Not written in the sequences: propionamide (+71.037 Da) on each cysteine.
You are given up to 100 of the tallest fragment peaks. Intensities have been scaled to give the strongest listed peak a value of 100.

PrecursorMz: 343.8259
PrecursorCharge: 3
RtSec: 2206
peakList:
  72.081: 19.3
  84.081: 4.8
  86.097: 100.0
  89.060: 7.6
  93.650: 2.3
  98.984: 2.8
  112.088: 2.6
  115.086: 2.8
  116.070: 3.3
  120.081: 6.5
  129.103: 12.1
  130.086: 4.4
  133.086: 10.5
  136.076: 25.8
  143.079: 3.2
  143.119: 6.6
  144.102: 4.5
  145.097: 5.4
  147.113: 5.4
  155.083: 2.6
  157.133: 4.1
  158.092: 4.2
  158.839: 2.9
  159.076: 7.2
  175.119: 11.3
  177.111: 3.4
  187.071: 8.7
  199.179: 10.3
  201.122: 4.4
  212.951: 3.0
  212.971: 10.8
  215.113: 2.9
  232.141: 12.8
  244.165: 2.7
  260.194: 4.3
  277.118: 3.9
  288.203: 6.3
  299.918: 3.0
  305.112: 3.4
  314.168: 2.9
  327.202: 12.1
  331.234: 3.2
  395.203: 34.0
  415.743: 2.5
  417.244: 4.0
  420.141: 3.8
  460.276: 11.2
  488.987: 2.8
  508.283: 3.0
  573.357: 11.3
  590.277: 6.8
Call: DADGYIYGR, probability 98%
Modified residues: none; Formula: C45H64N12O16; Monoisotopic mass: 1028.4563 Da; Error: -0.4 ppm; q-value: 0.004; Protein: N-acyl-aliphatic-L-amino acid amidohydrolase (ACY1, F1MR63); Position in protein: 118-126; Protein's organism: Bos taurus; Observed mass: 1028.456 Da; Residues whose order the peaks leave open: D1-A2, D3-Y5
Annotated peaks:
| m/z | ion |
|---|---|
| 86.097 | imm. L/I |
| 112.088 | imm. R-17 |
| 136.076 | imm. Y |
| 158.092 | y1-17 |
| 159.076 | a2 |
| 175.119 | y1 |
| 187.071 | b2 |
| 215.113 | y2-17 |
| 232.141 | y2 |
| 395.203 | y3 |
| 508.283 | y4 |

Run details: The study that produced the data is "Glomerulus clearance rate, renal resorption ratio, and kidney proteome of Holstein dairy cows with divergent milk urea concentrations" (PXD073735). The specimen is from Bos taurus. The sample: strain: German Holstein; material: kidney cortex and medulla; medium: total mixed ration, 15% crude protein. The protein sample was treated with trypsin for digestion. Data were collected on Q Exactive HF.